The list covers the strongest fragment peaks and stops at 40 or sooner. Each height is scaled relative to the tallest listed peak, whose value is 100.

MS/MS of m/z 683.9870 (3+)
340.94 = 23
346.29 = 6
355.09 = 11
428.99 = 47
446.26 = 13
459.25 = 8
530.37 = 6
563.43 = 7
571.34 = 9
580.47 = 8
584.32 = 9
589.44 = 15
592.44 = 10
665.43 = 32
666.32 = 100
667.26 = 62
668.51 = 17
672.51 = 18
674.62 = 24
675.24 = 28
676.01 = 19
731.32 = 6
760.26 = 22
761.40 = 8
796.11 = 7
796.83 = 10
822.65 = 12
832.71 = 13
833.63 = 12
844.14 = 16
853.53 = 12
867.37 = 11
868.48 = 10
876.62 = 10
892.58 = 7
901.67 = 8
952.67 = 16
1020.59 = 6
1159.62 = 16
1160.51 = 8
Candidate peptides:
#1 (fo)-KTAFIDYYEMDDALQAK | low, 50%
#2 KT(fo)AFIDYYEMDDALQAK | very low, 25%
#3 K(fo)TAFIDYYEMDDALQAK | very low, 10%
#4 another sequence or form | very low, 15%
Positional isomers that this scan does not fully resolve.
Observed mass: 2048.939 Da
Interpreted peaks (first sequence): y3 at 346.29; y8²⁺ at 446.26; y4 at 459.25; y5 at 530.37; b5-H2O or b9-H2O²⁺ at 571.34; b9²⁺ at 580.47; b5 at 589.44; y10²⁺ at 592.44; y12²⁺ at 731.32; y7 at 760.26; y7+i at 761.40; b13²⁺ at 796.83; b14-H2O²⁺ at 844.14; b7 at 867.37; b16²⁺ at 952.67; y9 at 1020.59; b9 at 1159.62; b9+i at 1160.51

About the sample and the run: Taxon: Arabidopsis thaliana. The protease here was trypsin. Data were collected on LTQ Orbitrap Velos. Expect fragment mass errors of up to 0.5 m/z.